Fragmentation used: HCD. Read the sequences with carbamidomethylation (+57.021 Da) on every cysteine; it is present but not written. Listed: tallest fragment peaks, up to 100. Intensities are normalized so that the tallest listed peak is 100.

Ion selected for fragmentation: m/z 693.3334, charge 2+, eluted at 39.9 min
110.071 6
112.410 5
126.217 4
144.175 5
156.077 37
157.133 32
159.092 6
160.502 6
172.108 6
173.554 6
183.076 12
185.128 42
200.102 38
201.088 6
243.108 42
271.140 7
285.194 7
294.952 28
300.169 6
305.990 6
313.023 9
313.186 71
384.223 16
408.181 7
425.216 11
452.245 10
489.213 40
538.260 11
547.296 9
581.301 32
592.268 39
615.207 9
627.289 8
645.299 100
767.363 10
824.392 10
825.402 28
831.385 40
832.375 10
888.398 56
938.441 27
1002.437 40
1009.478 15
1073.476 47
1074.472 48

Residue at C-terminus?
Histidine, symbol H.

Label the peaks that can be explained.
110.071 imm H, 156.077 y_1, 157.133 a_2, 159.092 imm W, 172.108 int AQ-CO, 185.128 b_2, 200.102 int AQ, 243.108 y_2, 271.140 int AQA, 285.194 a_3, 313.186 b_3, 384.223 b_4, 425.216 y_4-CH4SO, 489.213 y_4, 538.260 b_6-NH3, 581.301 y_6-CH4SO, 592.268 y_11-H2O++, 627.289 y_6-H2O, 645.299 y_6, 831.385 y_7, 888.398 y_8, 938.441 y_9-CH4SO, 1002.437 y_9, 1009.478 y_10-CH4SO, 1073.476 y_10, 1074.472 y_10 13C

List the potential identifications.
LAQANGWGVM[Oxidation]VSH
Posterior probability: 0.99

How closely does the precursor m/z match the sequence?
The mass error is -2.5 ppm, as the calculated m/z is 693.3352.

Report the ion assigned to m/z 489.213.
Identity of m/z 489.213: y_4 - the last 4 residues (MVSH), charge 1+.